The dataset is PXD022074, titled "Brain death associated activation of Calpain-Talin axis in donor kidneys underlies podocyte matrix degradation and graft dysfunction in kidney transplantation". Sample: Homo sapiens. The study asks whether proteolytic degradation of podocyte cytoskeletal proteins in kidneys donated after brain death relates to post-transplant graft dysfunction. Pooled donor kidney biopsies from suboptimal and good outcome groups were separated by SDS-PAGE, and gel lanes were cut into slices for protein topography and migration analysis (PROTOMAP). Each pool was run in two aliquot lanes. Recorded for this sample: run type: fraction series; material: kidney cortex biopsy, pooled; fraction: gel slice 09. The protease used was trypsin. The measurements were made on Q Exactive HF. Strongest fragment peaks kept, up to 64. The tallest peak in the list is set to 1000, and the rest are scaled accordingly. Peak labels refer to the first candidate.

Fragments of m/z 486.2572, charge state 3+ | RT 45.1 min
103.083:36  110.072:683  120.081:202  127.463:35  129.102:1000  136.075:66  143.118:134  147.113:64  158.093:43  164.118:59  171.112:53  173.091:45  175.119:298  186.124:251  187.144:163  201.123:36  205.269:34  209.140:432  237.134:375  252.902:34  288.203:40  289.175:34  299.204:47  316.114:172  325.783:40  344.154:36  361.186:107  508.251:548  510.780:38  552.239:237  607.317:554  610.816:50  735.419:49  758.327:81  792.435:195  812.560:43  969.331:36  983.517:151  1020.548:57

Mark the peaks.
110.072 (imm(H)), 120.081 (imm(F)), 143.118 (int(VA-28)), 158.093 (y1-17), 171.112 (int(VA)), 175.119 (y1), 186.124 (int(GK)), 209.140 (a2), 237.134 (b2), 316.114 (int(AED)), 344.154 (y3-17), 361.186 (y3), 508.251 (y4), 510.780 (y9^2), 552.239 (b5), 607.317 (y5), 610.816 (y11^2), 735.419 (y6), 792.435 (y7), 1020.548 (y9)

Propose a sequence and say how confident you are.
  HVAEDLGKVFGER | 99%

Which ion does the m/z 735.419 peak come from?
Ion: y6. m/z: 735.419. Corresponds to the last 6 residues (KVFGER), charge 1+.

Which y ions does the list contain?
y1, y3, y4, y5, y6, y7, y9 and y11.

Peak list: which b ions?
b2 and b5.